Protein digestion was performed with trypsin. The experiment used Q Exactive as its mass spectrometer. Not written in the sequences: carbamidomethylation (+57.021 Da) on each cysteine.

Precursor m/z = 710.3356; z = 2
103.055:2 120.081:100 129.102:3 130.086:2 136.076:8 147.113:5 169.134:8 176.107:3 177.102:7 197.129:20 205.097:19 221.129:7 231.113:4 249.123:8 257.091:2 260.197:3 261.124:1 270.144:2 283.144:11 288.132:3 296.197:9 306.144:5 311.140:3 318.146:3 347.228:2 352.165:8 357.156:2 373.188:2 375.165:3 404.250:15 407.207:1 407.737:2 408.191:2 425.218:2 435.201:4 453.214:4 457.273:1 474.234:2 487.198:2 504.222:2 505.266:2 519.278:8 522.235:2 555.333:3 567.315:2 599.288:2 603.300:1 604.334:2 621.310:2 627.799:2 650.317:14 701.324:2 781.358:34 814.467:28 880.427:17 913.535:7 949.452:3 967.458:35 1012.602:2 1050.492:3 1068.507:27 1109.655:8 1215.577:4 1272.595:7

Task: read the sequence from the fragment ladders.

Precursor record: m/z 710.3356 | charge 2+ | neutral mass 1418.657 Da.

y series | from C-terminus | start H2O + H+ (19.018):
y1 147.113: +128.095 = K
y2 260.197: +113.084 = L/I
y3 347.228: +87.031 = S
y4 404.250: +57.022 = G
y5 519.278: +115.028 = D
y6 650.317: +131.039 = M
y7 781.358: +131.041 = M
y8 880.427: +99.069 = V
y9 967.458: +87.031 = S
y10 1068.507: +101.049 = T
y11 1215.577: +147.070 = F
y12 1272.595: +57.018 = G
From the last y ion to the intact peptide (MH+): 147.07 = F

Reading from the N-terminal end, the b series starts at a proton (1.007):
b2 205.097: +204.090 = a gap that may be F + G (this step gives no order)
b3 352.165: +147.068 = F
b4 453.214: +101.049 = T

Match = FGFTSVMMDGSLK, mass (calc.) = 1418.657 Da. These steps cannot tell L from I.

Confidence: 99%
Fragment annotation: 120.081 is imm F | 129.102 is y1-H2O | 130.086 is y1-NH3 | 147.113 is y1 | 177.102 is a2 | 205.097 is b2 | 221.129 is internal FT-CO | 231.113 is internal FT-H2O | 249.123 is internal FT | 260.197 is y2 | 288.132 is internal GFT-H2O | 306.144 is internal GFT | 318.146 is internal SVM | 347.228 is y3 | 352.165 is b3 | 404.250 is y4 | 425.218 is a4 | 435.201 is b4-H2O | 453.214 is b4 | 519.278 is y5 | 522.235 is b5-H2O | 599.288 is y11-H2O++ | 627.799 is y12-H2O++ | 650.317 is y6 | 701.324 is parent-H2O++ | 781.358 is y7 | 880.427 is y8 | 949.452 is y9-H2O | 967.458 is y9 | 1050.492 is y10-H2O | 1068.507 is y10 | 1215.577 is y11 | 1272.595 is y12